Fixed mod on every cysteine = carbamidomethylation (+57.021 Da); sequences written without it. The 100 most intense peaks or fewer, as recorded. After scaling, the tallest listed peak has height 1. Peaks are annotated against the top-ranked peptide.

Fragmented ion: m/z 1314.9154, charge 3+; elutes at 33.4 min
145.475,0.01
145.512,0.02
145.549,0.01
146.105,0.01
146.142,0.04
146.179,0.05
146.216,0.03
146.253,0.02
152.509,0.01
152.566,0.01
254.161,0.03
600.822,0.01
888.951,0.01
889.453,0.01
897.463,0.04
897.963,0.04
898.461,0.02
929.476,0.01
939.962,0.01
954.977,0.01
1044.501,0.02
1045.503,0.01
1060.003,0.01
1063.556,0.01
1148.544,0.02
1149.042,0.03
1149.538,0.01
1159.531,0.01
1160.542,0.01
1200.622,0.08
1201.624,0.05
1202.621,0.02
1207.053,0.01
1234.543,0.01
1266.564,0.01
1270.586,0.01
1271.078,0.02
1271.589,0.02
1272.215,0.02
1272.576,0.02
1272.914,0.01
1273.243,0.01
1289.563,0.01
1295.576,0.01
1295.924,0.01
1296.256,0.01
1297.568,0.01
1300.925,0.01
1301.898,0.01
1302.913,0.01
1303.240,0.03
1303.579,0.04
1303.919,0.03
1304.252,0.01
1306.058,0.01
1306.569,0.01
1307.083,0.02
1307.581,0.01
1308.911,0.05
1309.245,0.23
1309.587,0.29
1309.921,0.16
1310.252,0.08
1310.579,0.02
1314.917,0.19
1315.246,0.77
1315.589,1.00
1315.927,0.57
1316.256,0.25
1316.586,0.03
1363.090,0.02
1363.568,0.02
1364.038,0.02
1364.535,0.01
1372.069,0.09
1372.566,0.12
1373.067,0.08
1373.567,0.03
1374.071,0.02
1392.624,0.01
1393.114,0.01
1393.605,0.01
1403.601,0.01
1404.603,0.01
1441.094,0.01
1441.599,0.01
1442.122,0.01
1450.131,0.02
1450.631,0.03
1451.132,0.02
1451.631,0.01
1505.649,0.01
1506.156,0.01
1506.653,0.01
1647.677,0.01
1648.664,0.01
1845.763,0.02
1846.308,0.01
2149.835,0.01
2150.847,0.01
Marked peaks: 1063.556 = y(9)+; 1200.622 = y(10)+; 600.822 = y(10)++; 897.463 = y(15)++; 954.977 = y(16)++; 1148.544 = y(19)++; 1270.586 = y(21)++; 1392.624 = y(23)++; 1450.131 = y(24)++; 254.161 = b(2)+; 929.476 = b(8)+; 1044.501 = b(9)+; 1159.531 = b(10)+; 1403.601 = b(12)+; 1647.677 = b(14)+; 2149.835 = b(18)+; 1372.069 = b(23)++; 888.951 = y(15)-NH3++; 1441.094 = y(24)-H2O++; 1306.058 = b(22)-NH3++; 1363.568 = b(23)-NH3++; 1308.911 = precursor-H2O+++; 1309.245 = precursor-NH3+++; 1314.917 = precursor+++; 889.453 = y(15)-NH3++ M+1; 897.963 = y(15)++ M+1; 898.461 = y(15)++ M+2; 1045.503 = b(9)+ M+1; 1149.042 = y(19)++ M+1; 1149.538 = y(19)++ M+2; 1160.542 = b(10)+ M+1; 1201.624 = y(10)+ M+1; 1202.621 = y(10)+ M+2; 1271.078 = y(21)++ M+1; 1271.589 = y(21)++ M+2; 1306.569 = b(22)-NH3++ M+1; 1309.587 = precursor-NH3+++ M+1; 1309.921 = precursor-NH3+++ M+2; 1310.252 = precursor-NH3+++ M+3; 1315.246 = precursor+++ M+1; 1315.589 = precursor+++ M+2; 1315.927 = precursor+++ M+3; 1372.566 = b(23)++ M+1; 1373.067 = b(23)++ M+2; 1373.567 = b(23)++ M+3; 1393.114 = y(23)++ M+1; 1393.605 = y(23)++ M+2; 1404.603 = b(12)+ M+1; 1441.599 = y(24)-H2O++ M+1; 1450.631 = y(24)++ M+1; 1451.132 = y(24)++ M+2; 1451.631 = y(24)++ M+3; 2150.847 = b(18)+ M+1
Potential peptides:
- RPSHGKHEDDEDEDEEEDQPRPDHPPQRPSRPE: fairly high
Precursor mass error: +1.5 ppm
Intensity explained: 83%
Bond coverage: 10 of 32
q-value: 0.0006
Neutral mass: 3941.724 Da

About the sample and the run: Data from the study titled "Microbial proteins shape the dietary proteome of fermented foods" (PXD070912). The sample: material: tempeh; extract: SDS lysate, S-Trap tryptic peptides. Cleavage enzyme: trypsin. Instrument used: Orbitrap Exploris 480. Fragmentation used: HCD.